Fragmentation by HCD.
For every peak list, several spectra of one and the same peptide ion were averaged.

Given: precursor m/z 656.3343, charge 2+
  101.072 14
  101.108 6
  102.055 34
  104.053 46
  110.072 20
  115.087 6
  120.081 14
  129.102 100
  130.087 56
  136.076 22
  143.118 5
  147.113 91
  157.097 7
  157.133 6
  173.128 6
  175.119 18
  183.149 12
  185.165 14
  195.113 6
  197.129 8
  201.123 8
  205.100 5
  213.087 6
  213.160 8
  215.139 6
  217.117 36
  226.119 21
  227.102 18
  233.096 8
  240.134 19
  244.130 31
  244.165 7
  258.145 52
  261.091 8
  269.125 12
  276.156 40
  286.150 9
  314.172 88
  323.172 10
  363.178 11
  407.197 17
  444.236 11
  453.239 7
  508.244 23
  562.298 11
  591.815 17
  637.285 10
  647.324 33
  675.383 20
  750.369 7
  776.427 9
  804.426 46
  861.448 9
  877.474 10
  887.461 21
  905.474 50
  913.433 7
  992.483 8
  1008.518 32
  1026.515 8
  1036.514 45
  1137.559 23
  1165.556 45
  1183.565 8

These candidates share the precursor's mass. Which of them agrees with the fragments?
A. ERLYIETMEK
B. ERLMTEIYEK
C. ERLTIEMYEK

Candidate A: ERLYIETMEK.

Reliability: confident
Assigned peaks: 101.108 K immonium, 102.055 a1, 104.053 M immonium, 129.102 y1-H2O, 130.087 y1-NH3, 136.076 Y immonium, 147.113 y1, 205.100 internal TM-CO, 233.096 internal TM, 258.145 y2-H2O, 261.091 internal ME, 269.125 b2-NH3, 276.156 y2, 286.150 b2, 407.197 y3, 444.236 b7-H2O++, 453.239 b7++, 508.244 y4, 562.298 b4, 591.815 y9++, 637.285 y5, 647.324 precursor-H2O++, 675.383 b5, 750.369 y6, 776.427 a6, 804.426 b6, 877.474 a7, 887.461 b7-H2O, 905.474 b7, 913.433 y7, 1008.518 a8, 1026.515 y8, 1036.514 b8, 1137.559 a9, 1165.556 b9